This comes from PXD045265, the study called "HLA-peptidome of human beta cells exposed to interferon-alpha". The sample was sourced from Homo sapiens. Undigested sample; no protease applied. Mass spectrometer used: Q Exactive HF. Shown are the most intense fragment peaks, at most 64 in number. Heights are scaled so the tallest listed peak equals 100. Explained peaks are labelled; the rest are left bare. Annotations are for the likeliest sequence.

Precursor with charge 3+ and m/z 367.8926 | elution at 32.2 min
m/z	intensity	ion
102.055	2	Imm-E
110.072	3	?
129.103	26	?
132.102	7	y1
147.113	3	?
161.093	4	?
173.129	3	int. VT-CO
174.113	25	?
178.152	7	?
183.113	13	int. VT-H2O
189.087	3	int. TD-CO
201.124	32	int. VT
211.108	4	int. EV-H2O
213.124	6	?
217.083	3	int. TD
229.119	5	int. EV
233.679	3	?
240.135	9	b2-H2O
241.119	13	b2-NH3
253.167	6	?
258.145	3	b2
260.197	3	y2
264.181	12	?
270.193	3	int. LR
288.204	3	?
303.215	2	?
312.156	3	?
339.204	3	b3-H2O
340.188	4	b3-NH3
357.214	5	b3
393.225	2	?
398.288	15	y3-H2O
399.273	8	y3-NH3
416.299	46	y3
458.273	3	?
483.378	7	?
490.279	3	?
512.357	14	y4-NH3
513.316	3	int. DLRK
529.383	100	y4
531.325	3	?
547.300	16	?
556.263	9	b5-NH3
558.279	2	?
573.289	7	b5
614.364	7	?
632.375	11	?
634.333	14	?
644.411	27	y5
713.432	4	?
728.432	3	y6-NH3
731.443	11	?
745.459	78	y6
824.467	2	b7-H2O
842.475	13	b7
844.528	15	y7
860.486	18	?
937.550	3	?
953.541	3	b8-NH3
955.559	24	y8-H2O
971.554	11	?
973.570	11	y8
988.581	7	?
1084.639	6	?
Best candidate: KEVTDLRKI 99%
Calculated mass: 1100.6554 Da | Share of listed intensity explained: 68% | Bond coverage: 8 of 8 | Protein match: Leucine-rich repeat and calponin homology domain-containing protein 2 (LRCH2, Q5VUJ6) | Position in protein: 468-476 | Organism: Homo sapiens | Neutral mass: 1100.656 Da | Residues the ladder does not order: none